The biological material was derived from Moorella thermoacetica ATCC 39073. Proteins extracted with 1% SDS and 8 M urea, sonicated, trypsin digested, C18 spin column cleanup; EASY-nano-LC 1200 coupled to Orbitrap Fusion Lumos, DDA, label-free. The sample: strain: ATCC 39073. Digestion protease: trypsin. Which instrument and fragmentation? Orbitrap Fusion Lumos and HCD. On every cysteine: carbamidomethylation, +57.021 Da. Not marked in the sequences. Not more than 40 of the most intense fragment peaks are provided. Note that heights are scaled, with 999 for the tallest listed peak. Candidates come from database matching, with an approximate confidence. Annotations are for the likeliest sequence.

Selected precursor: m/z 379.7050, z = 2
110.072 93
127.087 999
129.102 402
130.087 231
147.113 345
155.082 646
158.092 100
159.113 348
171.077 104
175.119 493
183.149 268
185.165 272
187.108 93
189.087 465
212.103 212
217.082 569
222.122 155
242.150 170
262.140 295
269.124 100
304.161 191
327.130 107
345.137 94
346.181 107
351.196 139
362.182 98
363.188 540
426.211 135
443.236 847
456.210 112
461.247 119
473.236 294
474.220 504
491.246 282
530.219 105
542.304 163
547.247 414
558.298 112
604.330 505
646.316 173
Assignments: y1 +K at 147.113; y2 +D at 262.140; y3 +T at 363.188; y4 +Q at 491.246; y5 +I at 604.330; y6(2+) +P at 351.196; b2 +GP at 155.082; y1-18 at 129.102; y1-17 at 130.087; y4-18 at 473.236; y4-17 at 474.220; a2 at 127.087; int TD-28 at 189.087; int TD at 217.082; int IQ at 242.150
Suggested sequence: GPIQTDK
Est. probability: 0.99
Mods: none | Matched intensity: 56% | Cleavages seen: 6 of 6 | Neutral mass: 757.395 Da | Residues the ladder does not order: none